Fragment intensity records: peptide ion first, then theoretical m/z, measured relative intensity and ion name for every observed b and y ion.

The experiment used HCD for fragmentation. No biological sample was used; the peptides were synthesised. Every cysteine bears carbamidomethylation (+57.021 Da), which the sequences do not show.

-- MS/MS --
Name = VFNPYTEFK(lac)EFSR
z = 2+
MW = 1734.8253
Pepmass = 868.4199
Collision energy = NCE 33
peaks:
175.119; 6 (y1) | 247.144; 32 (b2) | 262.151; 7 (y2) | 361.187; 10 (b3) | 409.219; 12 (y3)
443.227; 2 (y6++) | 458.240; 1 (b4) | 538.262; 14 (y4) | 558.272; 1 (y8++) | 639.804; 1 (y9++)
688.330; 12 (y10++) | 722.351; 1 (b6) | 738.378; 18 (y5) | 745.352; 1 (y11++) | 885.446; 38 (y6)
1014.489; 32 (y7) | 1115.537; 66 (y8) | 1278.600; 29 (y9) | 1375.653; 100 (y10) | 1489.696; 20 (y11)
1636.764; 1 (y12)

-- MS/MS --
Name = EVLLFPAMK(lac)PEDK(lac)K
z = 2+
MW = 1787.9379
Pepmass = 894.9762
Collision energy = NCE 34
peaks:
147.113; 6 (y1) | 229.118; 47 (b2) | 342.202; 56 (b3) | 347.229; 18 (y2) | 455.286; 12 (b4)
462.256; 7 (y3) | 591.298; 2 (y4) | 594.302; 12 (y9++) | 667.837; 4 (y10++) | 688.351; 79 (y5)
888.467; 16 (y6) | 1019.508; 9 (y7) | 1090.545; 7 (y8) | 1187.598; 100 (y9) | 1334.666; 22 (y10)
1447.750; 5 (y11)

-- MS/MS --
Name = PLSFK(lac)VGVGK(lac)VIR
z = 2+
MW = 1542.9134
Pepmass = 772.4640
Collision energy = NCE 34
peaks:
175.119; 41 (y1) | 211.144; 33 (b2) | 288.203; 8 (y2) | 298.176; 30 (b3) | 387.271; 5 (y3)
445.245; 8 (b4) | 550.345; 2 (y9++) | 587.388; 2 (y4) | 644.409; 26 (y5) | 645.361; 11 (b5)
743.477; 9 (y6) | 744.429; 3 (b6) | 800.499; 100 (y7) | 899.567; 81 (y8) | 1099.683; 42 (y9)
1246.752; 21 (y10) | 1333.784; 67 (y11) | 1446.868; 10 (y12)

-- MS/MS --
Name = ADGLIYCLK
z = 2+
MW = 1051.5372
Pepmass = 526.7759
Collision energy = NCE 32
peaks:
147.113; 21 (y1) | 187.071; 42 (b2) | 244.093; 68 (b3) | 260.197; 21 (y2) | 348.691; 4 (y5++)
357.177; 24 (b4) | 420.228; 42 (y3) | 491.257; 3 (y8++) | 583.291; 93 (y4) | 696.375; 100 (y5)
809.459; 7 (y6) | 866.480; 43 (y7) | 906.439; 1 (b8) | 981.507; 9 (y8)

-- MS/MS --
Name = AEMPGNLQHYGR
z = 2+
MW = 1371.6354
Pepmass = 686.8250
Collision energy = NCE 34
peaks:
175.119; 15 (y1) | 201.087; 47 (b2) | 232.140; 9 (y2) | 395.204; 12 (y3) | 444.228; 5 (y7++)
472.738; 9 (y8++) | 521.265; 84 (y9++) | 532.263; 21 (y4) | 586.785; 17 (y10++) | 660.321; 18 (y5)
773.405; 12 (y6) | 887.448; 10 (y7) | 944.470; 23 (y8) | 1041.522; 100 (y9) | 1172.563; 9 (y10)

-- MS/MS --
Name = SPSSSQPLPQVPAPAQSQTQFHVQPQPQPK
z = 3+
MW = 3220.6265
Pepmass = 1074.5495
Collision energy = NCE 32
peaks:
147.113; 7 (y1) | 185.092; 10 (b2) | 244.166; 9 (y2) | 272.124; 5 (b3) | 347.698; 3 (y6++)
359.156; 1 (b4) | 446.188; 9 (b5) | 469.277; 9 (y4) | 529.791; 2 (y9++) | 574.247; 15 (b6)
597.336; 1 (y5) | 667.354; 2 (y11++) | 671.299; 3 (b7) | 694.388; 9 (y6) | 784.384; 17 (b8)
825.423; 4 (y14++) | 921.515; 4 (y8) | 973.498; 41 (y17++) | 1009.495; 6 (b10) | 1057.542; 100 (y19++)
1108.563; 16 (b11) | 1171.106; 6 (y21++) | 1205.616; 5 (b12) | 1205.643; 5 (y10) | 1219.632; 50 (y22++)
1264.630; 2 (b24++) | 1276.653; 13 (b13) | 1324.701; 22 (y24++) | 1475.762; 2 (y27++) | 1519.278; 2 (y28++)
1562.807; 1 (y13) | 1659.834; 3 (b17)

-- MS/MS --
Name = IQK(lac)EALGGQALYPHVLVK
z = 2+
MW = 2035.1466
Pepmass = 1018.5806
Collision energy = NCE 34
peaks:
147.113; 19 (y1) | 242.150; 24 (b2) | 246.181; 9 (y2) | 359.265; 18 (y3) | 442.266; 33 (b3)
458.334; 17 (y4) | 595.393; 12 (y5) | 642.346; 20 (b5) | 692.445; 100 (y6) | 733.430; 8 (y14++)
855.509; 25 (y7) | 968.593; 10 (y8) | 1039.630; 15 (y9) | 1224.710; 17 (y11) | 1281.731; 57 (y12)
1394.815; 18 (y13) | 1465.853; 24 (y14) | 1594.895; 15 (y15)

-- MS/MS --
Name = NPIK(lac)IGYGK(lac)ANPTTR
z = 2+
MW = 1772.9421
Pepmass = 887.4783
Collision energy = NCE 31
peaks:
175.119; 62 (y1) | 212.103; 46 (b2) | 325.187; 57 (b3) | 474.267; 35 (y4) | 525.303; 30 (b4)
540.278; 4 (y9++) | 568.788; 6 (y10++) | 588.310; 8 (y5) | 638.387; 5 (b5) | 659.347; 14 (y6)
695.409; 18 (b6) | 699.375; 13 (b12++) | 830.457; 3 (y14++) | 859.463; 14 (y7) | 915.493; 7 (b8)
916.485; 25 (y8) | 1079.548; 18 (y9) | 1136.569; 100 (y10) | 1186.647; 2 (b10) | 1249.654; 62 (y11)
1300.690; 3 (b11) | 1449.770; 22 (y12) | 1562.854; 7 (y13)

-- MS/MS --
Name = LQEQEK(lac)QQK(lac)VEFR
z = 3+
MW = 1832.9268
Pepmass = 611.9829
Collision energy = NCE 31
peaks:
175.119; 92 (y1) | 226.119; 5 (y3++) | 242.150; 61 (b2) | 275.653; 1 (y4++) | 322.187; 55 (y2)
371.193; 19 (b3) | 375.711; 3 (y5++) | 414.709; 9 (b6++) | 439.740; 5 (y6++) | 451.230; 65 (y3)
478.738; 7 (b7++) | 499.251; 20 (b4) | 542.767; 3 (b8++) | 550.298; 100 (y4) | 628.294; 22 (b5)
642.825; 4 (b9++) | 692.359; 1 (b10++) | 732.378; 2 (y10++) | 750.414; 85 (y5) | 796.899; 3 (y11++)
828.410; 24 (b6) | 878.473; 53 (y6) | 956.468; 7 (b7) | 1006.532; 25 (y7) | 1084.527; 8 (b8)
1206.648; 1 (y8) | 1284.643; 1 (b9) | 1335.690; 2 (y9)

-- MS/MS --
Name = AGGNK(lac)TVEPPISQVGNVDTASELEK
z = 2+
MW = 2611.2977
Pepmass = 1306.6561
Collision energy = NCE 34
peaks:
147.113; 7 (y1) | 300.130; 6 (b4) | 389.239; 7 (y3) | 500.246; 32 (b5) | 518.282; 7 (y4)
601.294; 15 (b6) | 605.314; 19 (y5) | 676.346; 8 (b13++) | 676.351; 8 (y6) | 700.362; 5 (b7)
777.399; 21 (y7) | 829.405; 19 (b8) | 892.457; 31 (y17++) | 991.494; 6 (y9) | 1105.537; 6 (y10)
1136.595; 6 (b11) | 1162.559; 42 (y11) | 1261.627; 23 (y12) | 1476.718; 27 (y14) | 1686.854; 15 (y16)
1783.907; 100 (y17)

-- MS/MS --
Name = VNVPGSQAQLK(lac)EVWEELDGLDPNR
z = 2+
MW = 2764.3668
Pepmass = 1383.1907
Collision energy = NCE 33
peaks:
175.119; 8 (y1) | 214.119; 21 (b2) | 289.162; 1 (y2) | 313.187; 4 (b3) | 386.215; 100 (y3)
501.242; 9 (y4) | 554.293; 3 (b6) | 614.326; 2 (y5) | 671.347; 36 (y6) | 682.352; 13 (b7)
753.389; 4 (b8) | 786.370; 8 (y13++) | 786.374; 8 (y7) | 881.448; 2 (b9) | 899.458; 9 (y8)
994.532; 3 (b10) | 1028.501; 10 (y9) | 1157.543; 11 (y10) | 1194.648; 1 (b11) | 1227.101; 10 (y21++)
1276.635; 2 (y22++) | 1323.690; 2 (b12) | 1343.623; 25 (y11) | 1422.759; 2 (b13) | 1442.691; 11 (y12)
1571.734; 12 (y13) | 1771.850; 12 (y14) | 1884.934; 6 (y15)

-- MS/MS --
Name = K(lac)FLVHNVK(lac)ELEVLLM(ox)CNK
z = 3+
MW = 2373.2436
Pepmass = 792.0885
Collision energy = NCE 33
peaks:
147.113; 10 (y1) | 261.156; 13 (y2) | 348.192; 19 (b2) | 349.205; 3 (b5++) | 406.227; 15 (b6++)
455.761; 6 (b7++) | 461.276; 23 (b3) | 555.819; 56 (b8++) | 560.344; 6 (b4) | 620.340; 100 (b9++)
676.882; 20 (b10++) | 697.403; 18 (b5) | 741.404; 21 (b11++) | 811.446; 33 (b6) | 910.515; 90 (b7)
1110.631; 41 (b8) | 1239.673; 54 (b9) | 1352.757; 11 (b10) | 1481.800; 16 (b11) | 1580.868; 5 (b12)

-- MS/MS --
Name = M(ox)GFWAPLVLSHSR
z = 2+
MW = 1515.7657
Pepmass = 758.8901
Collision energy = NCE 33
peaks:
175.119; 8 (y1) | 205.064; 18 (b2) | 262.151; 2 (y2) | 352.133; 35 (b3) | 399.210; 2 (y3)
454.769; 5 (y8++) | 486.242; 7 (y4) | 490.288; 2 (y9++) | 538.212; 6 (b4) | 599.326; 8 (y5)
609.249; 10 (b5) | 698.394; 7 (y6) | 811.478; 3 (y7) | 908.531; 100 (y8) | 979.568; 35 (y9)
1165.648; 32 (y10) | 1312.716; 3 (y11) | 1369.738; 2 (y12)